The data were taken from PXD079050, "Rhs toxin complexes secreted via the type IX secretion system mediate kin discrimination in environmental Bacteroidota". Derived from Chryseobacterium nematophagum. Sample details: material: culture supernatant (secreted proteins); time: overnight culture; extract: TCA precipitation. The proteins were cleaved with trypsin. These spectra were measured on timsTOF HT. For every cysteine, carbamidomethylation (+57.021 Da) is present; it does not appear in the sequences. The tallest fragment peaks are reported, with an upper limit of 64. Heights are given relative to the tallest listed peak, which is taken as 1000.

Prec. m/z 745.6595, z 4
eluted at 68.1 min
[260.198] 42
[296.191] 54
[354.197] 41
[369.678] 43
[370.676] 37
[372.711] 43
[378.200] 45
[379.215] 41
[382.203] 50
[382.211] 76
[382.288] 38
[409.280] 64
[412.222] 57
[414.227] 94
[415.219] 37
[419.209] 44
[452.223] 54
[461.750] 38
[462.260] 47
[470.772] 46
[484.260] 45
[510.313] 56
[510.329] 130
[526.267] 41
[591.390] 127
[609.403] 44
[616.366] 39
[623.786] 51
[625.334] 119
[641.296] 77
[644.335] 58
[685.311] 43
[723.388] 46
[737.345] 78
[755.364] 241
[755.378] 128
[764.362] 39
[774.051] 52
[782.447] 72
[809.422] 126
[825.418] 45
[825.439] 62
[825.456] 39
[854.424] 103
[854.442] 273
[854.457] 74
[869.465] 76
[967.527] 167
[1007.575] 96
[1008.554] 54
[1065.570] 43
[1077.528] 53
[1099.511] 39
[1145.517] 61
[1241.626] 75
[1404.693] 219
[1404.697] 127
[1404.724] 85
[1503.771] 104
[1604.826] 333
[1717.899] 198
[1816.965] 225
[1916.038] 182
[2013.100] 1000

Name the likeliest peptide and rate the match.
1. TQDKPGQVLPVVITVYEDKSFEFVIK: very strong

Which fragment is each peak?
260.198 = y2, 369.678 = b7-NH3(2+), 409.280 = internal-VLPV, 419.209 = b8-NH3(2+), 484.260 = b9(2+), 510.329 = internal-PVVIT, 737.345 = b7-H2O, 755.364 = b7, 782.447 = y6, 825.439 = b22(3+), 854.442 = b8, 869.465 = y7, 967.527 = b9, 1241.626 = y10, 1404.697 = y11, 1503.771 = y12, 1604.826 = y13, 1717.899 = y14, 1816.965 = y15, 1916.038 = y16, 2013.100 = y17

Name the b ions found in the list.
b7, b8, b9 and b22.